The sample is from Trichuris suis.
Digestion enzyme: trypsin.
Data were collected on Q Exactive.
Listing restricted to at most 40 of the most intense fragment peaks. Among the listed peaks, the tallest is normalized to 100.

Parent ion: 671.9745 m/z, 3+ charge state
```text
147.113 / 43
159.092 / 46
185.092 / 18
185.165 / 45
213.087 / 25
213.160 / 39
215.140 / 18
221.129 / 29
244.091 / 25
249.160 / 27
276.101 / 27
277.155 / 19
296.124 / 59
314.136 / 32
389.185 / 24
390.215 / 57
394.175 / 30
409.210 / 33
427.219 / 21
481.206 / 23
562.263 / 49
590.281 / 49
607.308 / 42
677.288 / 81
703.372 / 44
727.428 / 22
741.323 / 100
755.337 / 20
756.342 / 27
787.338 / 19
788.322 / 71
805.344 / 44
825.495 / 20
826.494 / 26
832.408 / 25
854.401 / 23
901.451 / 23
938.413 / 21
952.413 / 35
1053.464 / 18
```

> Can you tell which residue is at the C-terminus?
K, lysine.

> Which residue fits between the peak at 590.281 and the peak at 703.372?
The match is leucine or isoleucine (L/I): gap 113.091, residue mass 113.084.

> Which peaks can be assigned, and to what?
m/z 147.113: y1 +K
m/z 390.215: y3 +GW
m/z 562.263: y5 +GD
m/z 677.288: y6 +D
m/z 805.344: y7 +Q
m/z 952.413: y8 +F
m/z 1053.464: y9 +T
m/z 213.087: b2 +DP
m/z 314.136: b3 +T
m/z 427.219: b4 +I
m/z 590.281: b5 +Y
m/z 703.372: b6 +L
m/z 832.408: b7 +E
m/z 787.338: y7-H2O
m/z 788.322: y7-NH3
m/z 394.175: y7-H2O++
m/z 296.124: b3-H2O
m/z 409.210: b4-H2O
m/z 185.092: a2
m/z 215.140: int TI
m/z 244.091: int QD
m/z 249.160: int IY-CO
m/z 277.155: int IY
m/z 159.092: imm W

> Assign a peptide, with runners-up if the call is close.
DPTIYLEETFQDGDGWK
Posterior probability: 99%

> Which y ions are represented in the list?
y1, y3, y5, y6, y7, y8 and y9.

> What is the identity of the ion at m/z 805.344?
The ion observed at m/z 805.344 is y7. It represents the last 7 residues (QDGDGWK), charge 1+.

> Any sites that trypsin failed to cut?
Zero.

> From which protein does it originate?
Calreticulin (M513_04102, A0A085NG03), residues 21 to 37.